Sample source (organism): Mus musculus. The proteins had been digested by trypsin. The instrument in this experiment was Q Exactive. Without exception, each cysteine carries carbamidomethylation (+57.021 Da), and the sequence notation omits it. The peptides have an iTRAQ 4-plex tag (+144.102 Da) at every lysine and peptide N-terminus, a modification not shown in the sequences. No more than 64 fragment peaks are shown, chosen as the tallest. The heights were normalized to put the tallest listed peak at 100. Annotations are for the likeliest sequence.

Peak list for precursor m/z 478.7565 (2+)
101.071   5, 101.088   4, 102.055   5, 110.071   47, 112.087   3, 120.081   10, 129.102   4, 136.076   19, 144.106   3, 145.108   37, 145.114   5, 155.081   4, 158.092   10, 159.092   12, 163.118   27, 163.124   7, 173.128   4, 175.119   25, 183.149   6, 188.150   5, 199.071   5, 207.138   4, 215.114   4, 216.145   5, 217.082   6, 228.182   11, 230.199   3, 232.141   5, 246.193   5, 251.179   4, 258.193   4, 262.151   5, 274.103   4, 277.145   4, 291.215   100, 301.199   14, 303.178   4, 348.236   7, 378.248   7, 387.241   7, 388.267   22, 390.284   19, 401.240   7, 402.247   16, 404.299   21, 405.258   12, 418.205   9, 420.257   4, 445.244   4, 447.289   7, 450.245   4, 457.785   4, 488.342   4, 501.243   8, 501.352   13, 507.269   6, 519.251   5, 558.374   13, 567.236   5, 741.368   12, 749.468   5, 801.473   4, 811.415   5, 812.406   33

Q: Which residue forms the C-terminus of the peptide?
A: It is arginine (R).

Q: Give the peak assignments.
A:
175.119 → y1+
232.141 → y2+
303.178 → y3+
450.245 → y4+
741.368 → y6+
216.145 → b1+
507.269 → b3+
158.092 → y1-NH3+
215.114 → y2-NH3+
188.150 → a1+
101.071 → imm(Q)
112.087 → imm(R-NH3)
120.081 → imm(F)
136.076 → imm(Y)
145.108 → whole tag

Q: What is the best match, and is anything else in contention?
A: AYQFAGR
Confidence: 98%

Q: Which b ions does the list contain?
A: b1 and b3.

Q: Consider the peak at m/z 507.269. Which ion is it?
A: Ion b3+ is the peak at m/z 507.269: the first 3 residues (AYQ), charge 1+.

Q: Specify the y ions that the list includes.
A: y1, y2, y3, y4 and y6.